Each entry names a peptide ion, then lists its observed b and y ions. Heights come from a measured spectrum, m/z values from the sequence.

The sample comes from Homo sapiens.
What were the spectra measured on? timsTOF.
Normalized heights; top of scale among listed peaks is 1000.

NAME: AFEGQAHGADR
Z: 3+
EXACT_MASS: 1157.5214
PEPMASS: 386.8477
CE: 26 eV
278.135(518) [y5^2]
290.146(117) [y2]
313.654(362) [y6^2]
348.155(117) [b3]
361.183(196) [y3]
377.683(347) [y7^2]
405.177(168) [b4]
406.194(370) [y8^2]
418.204(867) [y4]
470.715(347) [y9^2]
533.235(133) [b5]
544.249(202) [y10^2]
555.263(1000) [y5]
626.300(334) [y6]
754.359(112) [y7]
811.381(255) [y8]
940.423(128) [y9]

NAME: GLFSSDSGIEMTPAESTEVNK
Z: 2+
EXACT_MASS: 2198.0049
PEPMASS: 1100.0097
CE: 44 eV
261.156(348) [y2]
318.181(413) [b3]
360.224(594) [y3]
405.213(355) [b4]
489.267(1000) [y4]
590.314(362) [y5]
607.272(471) [b6]
677.346(478) [y6]
694.304(543) [b7]
806.389(297) [y7]
864.410(304) [b9]
877.426(457) [y8]
974.479(478) [y9]
993.452(551) [b10]
1075.527(710) [y10]
1124.493(493) [b11]
1225.541(333) [b12]
1335.610(355) [y12]
1393.630(551) [b14]
1505.715(268) [y14]

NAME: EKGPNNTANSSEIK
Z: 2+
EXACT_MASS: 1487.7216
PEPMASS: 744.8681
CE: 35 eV
315.166(1000) [b3]
748.384(805) [y7]
849.431(260) [y8]
963.474(463) [y9]
1229.539(415) [b12]
1342.623(342) [b13]

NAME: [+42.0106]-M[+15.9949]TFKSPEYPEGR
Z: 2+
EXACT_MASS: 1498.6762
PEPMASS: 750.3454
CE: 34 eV
621.299(56) [y5]
750.342(1000) [y6]
750.349(627) [b6]
1042.455(81) [b8]
1325.572(23) [b11]

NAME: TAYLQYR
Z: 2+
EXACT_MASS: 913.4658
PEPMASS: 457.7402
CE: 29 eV
336.155(130) [b3]
338.182(122) [y2]
466.241(169) [y3]
579.325(580) [y4]
742.388(1000) [y5]
813.425(118) [y6]

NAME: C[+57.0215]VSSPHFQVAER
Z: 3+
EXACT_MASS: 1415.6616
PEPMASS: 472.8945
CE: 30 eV
260.106(439) [b2]
304.162(421) [y2]
347.138(179) [b3]
375.199(536) [y3]
375.201(521) [y6^2]
434.170(139) [b4]
443.730(686) [y7^2]
474.267(643) [y4]
492.257(671) [y8^2]
531.223(322) [b5]
535.773(375) [y9^2]
579.289(654) [y10^2]
602.326(389) [y5]
628.823(371) [y11^2]
749.394(700) [y6]
815.350(132) [b7]
886.453(1000) [y7]
983.506(311) [y8]
1070.538(161) [y9]
1157.570(118) [y10]

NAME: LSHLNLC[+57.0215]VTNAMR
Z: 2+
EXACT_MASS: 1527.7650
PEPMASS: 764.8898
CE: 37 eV
338.182(642) [b3]
377.197(617) [y3]
451.266(275) [b4]
565.309(817) [b5]
592.287(942) [y5]
678.393(500) [b6]
851.386(633) [y7]
964.470(450) [y8]
1078.513(558) [y9]
1191.597(1000) [y10]

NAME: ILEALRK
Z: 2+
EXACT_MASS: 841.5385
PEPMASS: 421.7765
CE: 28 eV
227.175(141) [b2]
303.214(159) [y2]
356.218(52) [b3]
416.298(125) [y3]
427.255(96) [b4]
487.335(464) [y4]
616.378(1000) [y5]
729.462(325) [y6]

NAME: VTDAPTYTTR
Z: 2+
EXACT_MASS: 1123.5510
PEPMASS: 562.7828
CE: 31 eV
276.167(211) [y2]
316.150(239) [b3]
377.214(214) [y3]
387.187(197) [b4]
484.240(225) [b5]
540.278(362) [y4]
641.325(458) [y5]
738.378(883) [y6]
748.351(131) [b7]
809.415(218) [y7]
924.442(1000) [y8]
950.447(209) [b9]
1025.490(279) [y9]

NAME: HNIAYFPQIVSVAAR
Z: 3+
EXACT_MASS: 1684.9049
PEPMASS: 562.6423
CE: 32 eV
252.109(199) [b2]
317.193(143) [y3]
365.193(73) [b3]
373.685(192) [b6^2]
416.262(153) [y4]
422.211(143) [b7^2]
436.230(553) [b4]
470.782(302) [y9^2]
486.240(143) [b8^2]
503.294(551) [y5]
599.294(587) [b5]
602.362(1000) [y6]
625.848(111) [y11^2]
661.367(126) [y12^2]
715.446(686) [y7]
746.362(483) [b6]
843.415(47) [b7]
843.505(372) [y8]
940.557(333) [y9]
971.473(114) [b8]
1084.557(70) [b9]
1250.689(70) [y11]